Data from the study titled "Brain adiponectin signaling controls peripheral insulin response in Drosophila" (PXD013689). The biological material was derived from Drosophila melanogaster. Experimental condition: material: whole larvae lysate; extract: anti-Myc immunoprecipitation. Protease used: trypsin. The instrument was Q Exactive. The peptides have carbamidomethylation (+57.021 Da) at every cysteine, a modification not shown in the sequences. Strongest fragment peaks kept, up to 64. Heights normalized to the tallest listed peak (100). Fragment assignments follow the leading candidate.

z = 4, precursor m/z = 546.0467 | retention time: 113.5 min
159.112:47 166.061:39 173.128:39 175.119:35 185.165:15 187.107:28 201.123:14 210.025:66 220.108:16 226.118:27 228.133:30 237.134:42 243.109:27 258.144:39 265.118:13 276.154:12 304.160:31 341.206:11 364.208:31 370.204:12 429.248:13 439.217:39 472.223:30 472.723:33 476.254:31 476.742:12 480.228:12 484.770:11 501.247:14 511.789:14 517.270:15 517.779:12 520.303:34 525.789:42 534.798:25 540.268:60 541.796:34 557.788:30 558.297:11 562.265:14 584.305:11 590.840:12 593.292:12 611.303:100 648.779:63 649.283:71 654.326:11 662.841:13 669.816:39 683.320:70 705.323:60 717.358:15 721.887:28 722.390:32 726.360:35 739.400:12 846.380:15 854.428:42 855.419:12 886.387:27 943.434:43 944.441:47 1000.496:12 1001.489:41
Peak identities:
276.154,y2 +EK
439.217,y3 +Y
540.268,y4 +T
611.303,y5 +A
739.400,y6 +K
370.204,y6++
854.428,y7 +D
1001.489,y8 +F
501.247,y8++
557.788,y9++ +L
484.770,b8++
590.840,b10++ +VL
721.887,b12++ +FD
258.144,y2-H2O
593.292,y5-H2O
662.841,y11-NH3++
476.254,b8-NH3++
525.789,b9-NH3++
541.796,parent-NH3++++
722.390,b12++ isotope
Assignment: VRDKLNNQVLFDKATYEK 0.99
Modified residues: none
Elemental formula: C97H157N27O30
Calculated monoisotopic mass: 2180.1590 Da
Matched intensity: 33%
Protein: Small ribosomal subunit protein eS25 (RpS25, P48588)
Species: Drosophila melanogaster
Measured neutral mass: 2180.158 Da
Residues the ladder does not order: V1-Q8, E17-K18